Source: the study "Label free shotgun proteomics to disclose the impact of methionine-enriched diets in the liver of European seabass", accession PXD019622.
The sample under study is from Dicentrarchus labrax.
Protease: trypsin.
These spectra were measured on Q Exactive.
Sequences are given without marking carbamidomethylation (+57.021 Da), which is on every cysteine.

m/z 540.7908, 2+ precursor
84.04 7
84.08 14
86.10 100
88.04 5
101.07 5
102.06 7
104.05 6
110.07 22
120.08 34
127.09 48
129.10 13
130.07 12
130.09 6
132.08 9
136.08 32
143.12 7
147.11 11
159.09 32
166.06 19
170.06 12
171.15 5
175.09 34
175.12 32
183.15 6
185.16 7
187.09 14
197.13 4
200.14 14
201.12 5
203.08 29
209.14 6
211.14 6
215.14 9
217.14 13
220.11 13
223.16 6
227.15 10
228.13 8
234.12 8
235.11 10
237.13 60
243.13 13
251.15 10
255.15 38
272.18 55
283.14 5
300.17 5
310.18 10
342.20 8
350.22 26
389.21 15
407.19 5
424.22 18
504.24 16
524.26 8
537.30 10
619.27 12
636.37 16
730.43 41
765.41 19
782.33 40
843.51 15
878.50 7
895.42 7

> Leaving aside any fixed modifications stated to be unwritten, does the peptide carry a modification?
Negative.

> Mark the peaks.
147.11 (y_1 +K), 310.18 (y_2 +Y), 424.22 (y_3 +N), 537.30 (y_4 +I), 636.37 (y_5 +V), 765.41 (y_6 +E), 878.50 (y_7 +I), 203.08 (b_2 +AM), 129.10 (y_1-18), 130.09 (y_1-17), 407.19 (y_3-17), 175.09 (a_2), 342.20 (internal IEV), 84.04 (E-18 immonium), 84.08 (K-17 immonium), 86.10 (L/I immonium), 102.06 (E immonium), 104.05 (M immonium), 136.08 (Y immonium)

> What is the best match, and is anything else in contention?
AMIEVINYK
Match confidence: confident
Probable second peptide in the scan: WIYDDVDR, charge 2, m/z 541.25; its peaks: 175.12 (y_1), 300.17 (b_2), 389.21 (y_3), 504.24 (y_4), 619.27 (y_5), 782.33 (y_6), 895.42 (y_7)